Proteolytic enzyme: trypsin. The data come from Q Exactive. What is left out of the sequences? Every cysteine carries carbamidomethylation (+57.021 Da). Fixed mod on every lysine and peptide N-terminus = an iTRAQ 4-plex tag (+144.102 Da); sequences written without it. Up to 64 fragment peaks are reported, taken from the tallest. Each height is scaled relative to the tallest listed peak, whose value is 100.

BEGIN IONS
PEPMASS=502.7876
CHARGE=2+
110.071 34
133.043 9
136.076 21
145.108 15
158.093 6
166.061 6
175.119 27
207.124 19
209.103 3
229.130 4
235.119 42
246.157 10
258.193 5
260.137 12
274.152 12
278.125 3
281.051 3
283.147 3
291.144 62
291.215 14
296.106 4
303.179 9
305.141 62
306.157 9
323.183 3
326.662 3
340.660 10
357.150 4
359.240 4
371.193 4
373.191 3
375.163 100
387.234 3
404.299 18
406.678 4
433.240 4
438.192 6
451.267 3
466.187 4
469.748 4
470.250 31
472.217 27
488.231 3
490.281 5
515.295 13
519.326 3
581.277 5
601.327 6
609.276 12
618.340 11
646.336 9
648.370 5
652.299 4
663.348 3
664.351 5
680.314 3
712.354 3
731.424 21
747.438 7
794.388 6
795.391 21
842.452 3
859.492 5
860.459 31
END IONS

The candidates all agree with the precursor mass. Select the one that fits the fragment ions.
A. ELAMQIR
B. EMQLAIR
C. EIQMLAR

Candidate C, EIQMLAR. Matched b and y ions by option: 5 for A, 5 for B and 10 for C.

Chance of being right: 0.99
Matched peaks: 175.119 y1 | 246.157 y2 | 359.240 y3 | 490.281 y4 | 618.340 y5 | 731.424 y6 | 274.152 b1 | 387.234 b2 | 515.295 b3 | 646.336 b4 | 158.093 y1-NH3 | 229.130 y2-NH3 | 145.108 whole tag